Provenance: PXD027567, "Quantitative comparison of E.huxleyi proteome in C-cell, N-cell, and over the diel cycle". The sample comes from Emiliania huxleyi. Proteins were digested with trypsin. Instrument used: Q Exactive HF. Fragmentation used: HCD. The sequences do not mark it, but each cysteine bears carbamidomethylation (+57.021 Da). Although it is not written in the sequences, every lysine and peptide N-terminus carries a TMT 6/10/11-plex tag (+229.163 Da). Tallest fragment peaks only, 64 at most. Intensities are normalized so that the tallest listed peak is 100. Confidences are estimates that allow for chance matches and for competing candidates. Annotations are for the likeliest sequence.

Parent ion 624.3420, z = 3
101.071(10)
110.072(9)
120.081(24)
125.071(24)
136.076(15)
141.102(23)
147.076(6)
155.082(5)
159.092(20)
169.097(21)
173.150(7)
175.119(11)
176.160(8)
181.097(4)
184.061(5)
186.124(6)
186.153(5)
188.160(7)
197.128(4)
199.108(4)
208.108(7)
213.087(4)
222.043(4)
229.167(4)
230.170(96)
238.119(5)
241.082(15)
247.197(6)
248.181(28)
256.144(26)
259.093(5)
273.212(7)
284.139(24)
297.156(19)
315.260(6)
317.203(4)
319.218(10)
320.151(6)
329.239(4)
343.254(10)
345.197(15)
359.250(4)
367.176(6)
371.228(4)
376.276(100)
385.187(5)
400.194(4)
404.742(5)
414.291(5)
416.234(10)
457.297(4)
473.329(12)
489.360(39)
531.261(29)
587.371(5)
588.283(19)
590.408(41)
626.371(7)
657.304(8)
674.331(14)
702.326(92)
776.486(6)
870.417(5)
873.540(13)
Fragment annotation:
376.276  y1 +K
489.360  y2 +I
590.408  y3 +T
776.486  y4 +W
873.540  y5 +P
345.197  b1 +D
416.234  b2 +A
531.261  b3 +D
588.283  b4 +G
702.326  b5 +N
870.417  b7 +PA
359.250  y1-NH3
317.203  a1
674.331  a5
141.102  internal-PA-CO
169.097  internal-PA
256.144  internal-PW-CO
284.139  internal-PW
297.156  internal-PAQ
367.176  internal-PWT-H2O
385.187  internal-PWT
101.071  immonium Q
159.092  immonium W
230.170  cleaved tag
Proposed peptide: DADGNPAQPWTIK (99%)
Modified residues: only the fixed ones
Formula: C78[13C]8H133N19[15N]2O25
Precursor neutral mass: 1870.004 Da
Order not fixed by the main ion series: P6-A7